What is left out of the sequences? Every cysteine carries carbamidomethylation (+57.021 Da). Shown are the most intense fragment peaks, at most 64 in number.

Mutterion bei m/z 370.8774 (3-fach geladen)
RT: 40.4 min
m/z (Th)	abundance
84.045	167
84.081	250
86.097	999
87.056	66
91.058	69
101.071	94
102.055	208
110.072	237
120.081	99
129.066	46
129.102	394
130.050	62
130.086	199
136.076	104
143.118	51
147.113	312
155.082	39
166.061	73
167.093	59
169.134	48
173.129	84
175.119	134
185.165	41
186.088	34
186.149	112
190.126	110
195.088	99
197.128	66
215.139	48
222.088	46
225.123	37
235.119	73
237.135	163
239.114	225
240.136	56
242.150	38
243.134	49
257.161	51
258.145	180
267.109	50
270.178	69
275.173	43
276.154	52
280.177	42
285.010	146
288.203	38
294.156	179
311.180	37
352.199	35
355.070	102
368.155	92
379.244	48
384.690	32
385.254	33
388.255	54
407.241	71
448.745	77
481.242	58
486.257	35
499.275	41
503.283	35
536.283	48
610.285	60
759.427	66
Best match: ITHEIELQK, 0.99
Chemical formula: C49H83N13O16
Cleavages seen: 7 of 8
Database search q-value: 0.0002
Measured neutral mass: 1109.610 Da
Fragment assignments: 84.045 is Imm-E-H2O | 84.081 is Imm-K-NH3 | 86.097 is Imm-L/I | 101.071 is Imm-Q | 102.055 is Imm-E | 110.072 is Imm-H | 129.102 is y1-H2O | 130.086 is y1-NH3 | 147.113 is y1 | 197.128 is b2-H2O | 215.139 is b2 | 257.161 is y2-H2O | 258.145 is y2-NH3 | 275.173 is y2 | 352.199 is b3 | 368.155 is THE internal | 388.255 is y3 | 448.745 is y7^2+ | 481.242 is b4 | 499.275 is y8^2+ | 759.427 is y6

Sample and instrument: The study's record names Caenorhabditis elegans and Homo sapiens. The digesting enzyme was trypsin. Instrument used: Q Exactive HF. Fragmentation used: HCD.